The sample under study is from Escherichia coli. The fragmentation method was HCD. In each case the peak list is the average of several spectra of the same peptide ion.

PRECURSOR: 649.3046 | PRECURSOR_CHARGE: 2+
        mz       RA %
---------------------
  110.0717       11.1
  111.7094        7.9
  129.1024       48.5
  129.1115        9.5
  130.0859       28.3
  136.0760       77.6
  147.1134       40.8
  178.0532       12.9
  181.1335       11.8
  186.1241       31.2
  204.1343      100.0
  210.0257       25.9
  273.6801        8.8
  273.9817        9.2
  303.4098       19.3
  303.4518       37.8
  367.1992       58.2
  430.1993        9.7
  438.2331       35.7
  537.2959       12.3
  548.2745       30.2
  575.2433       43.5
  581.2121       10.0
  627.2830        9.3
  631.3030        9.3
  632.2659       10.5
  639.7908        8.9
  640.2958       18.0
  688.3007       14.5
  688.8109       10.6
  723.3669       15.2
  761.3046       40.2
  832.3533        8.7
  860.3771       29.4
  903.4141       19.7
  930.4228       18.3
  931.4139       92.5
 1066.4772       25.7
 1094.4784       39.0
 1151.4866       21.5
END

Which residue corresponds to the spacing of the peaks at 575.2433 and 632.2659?
The interval measures 57.0226 and matches glycine (G), residue mass 57.0215.

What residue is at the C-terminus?
Lysine (K)

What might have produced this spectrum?
SDRTDGQ[+0.9840]VAYGK
Probability: 0.99

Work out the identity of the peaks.
y1-H2O 129.1024 | imm(R) 129.1115 | y1-NH3 130.0859 | imm(Y) 136.0760 | y1 147.1134 | y2-H2O 186.1241 | y2 204.1343 | y3 367.1992 | internal RTDG 430.1993 | y4 438.2331 | y5 537.2959 | y10++ 548.2745 | b5 575.2433 | b6 632.2659 | parent-H2O++ 640.2958 | y7 723.3669 | b7 761.3046 | b8 860.3771 | a9 903.4141 | b9 931.4139 | a10 1066.4772 | b10 1094.4784 | b11 1151.4866

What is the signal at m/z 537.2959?
The ion at m/z 537.2959 is y5, corresponding to the last 5 residues (VAYGK), charge 1+.

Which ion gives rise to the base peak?
mz=204.1343; ion=y2; description=the last 2 residues (GK), charge 1+

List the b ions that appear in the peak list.
b5, b6, b7, b8, b9, b10 and b11.

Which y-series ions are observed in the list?
y1, y2, y3, y4, y5, y7 and y10.